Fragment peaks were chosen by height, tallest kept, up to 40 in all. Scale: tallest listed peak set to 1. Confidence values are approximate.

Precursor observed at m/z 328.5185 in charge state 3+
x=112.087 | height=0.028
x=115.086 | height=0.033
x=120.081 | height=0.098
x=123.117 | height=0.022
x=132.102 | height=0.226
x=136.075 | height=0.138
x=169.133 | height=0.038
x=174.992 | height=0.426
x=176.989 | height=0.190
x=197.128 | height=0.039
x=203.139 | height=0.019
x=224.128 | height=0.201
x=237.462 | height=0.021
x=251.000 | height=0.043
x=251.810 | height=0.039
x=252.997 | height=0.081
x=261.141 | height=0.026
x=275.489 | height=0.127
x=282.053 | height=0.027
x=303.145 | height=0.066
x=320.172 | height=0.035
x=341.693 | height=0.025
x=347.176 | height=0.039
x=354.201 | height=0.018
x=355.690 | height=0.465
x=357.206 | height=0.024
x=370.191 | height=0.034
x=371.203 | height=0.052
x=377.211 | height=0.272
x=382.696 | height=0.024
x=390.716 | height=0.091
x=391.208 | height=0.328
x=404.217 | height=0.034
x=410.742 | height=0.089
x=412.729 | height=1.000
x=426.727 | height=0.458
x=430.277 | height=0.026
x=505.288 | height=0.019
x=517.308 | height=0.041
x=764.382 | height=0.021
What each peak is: 132.102 [y1 +L], 203.139 [y2 +A], 430.277 [y4 +RA], 517.308 [y5 +S], 410.742 [y7++ +RF], 320.172 [b2 +YR], 355.690 [b5++ +FSR], 391.208 [b6++ +A], 426.727 [b7++ +A], 303.145 [b2-NH3], 347.176 [b5-NH3++], 764.382 [b6-NH3], 382.696 [b6-NH3++], 112.087 [R-NH3 immonium], 120.081 [F immonium], 136.075 [Y immonium]
Top candidate: YRFSRAAL (prob. 0.99)
Modified residues: none
Calculated monoisotopic mass: 982.5348 Da
Precursor error: -1.2 ppm
Explained intensity: 42%
Backbone bonds with an ion: 7 of 7
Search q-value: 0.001
Protein match: Mitochondrial import receptor subunit TOM22 homolog (TOMM22, Q9NS69)
Protein's organism: Homo sapiens

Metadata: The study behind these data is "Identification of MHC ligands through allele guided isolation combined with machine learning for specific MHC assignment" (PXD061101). The sample is from Homo sapiens. Conditions of this sample: strain: LP-1; material: cell line MHC class I immunopeptides; extract: 20% acetonitrile C18 elution. No digest: the peptides were measured without adding a protease. Instrument: Q Exactive; fragmentation: HCD.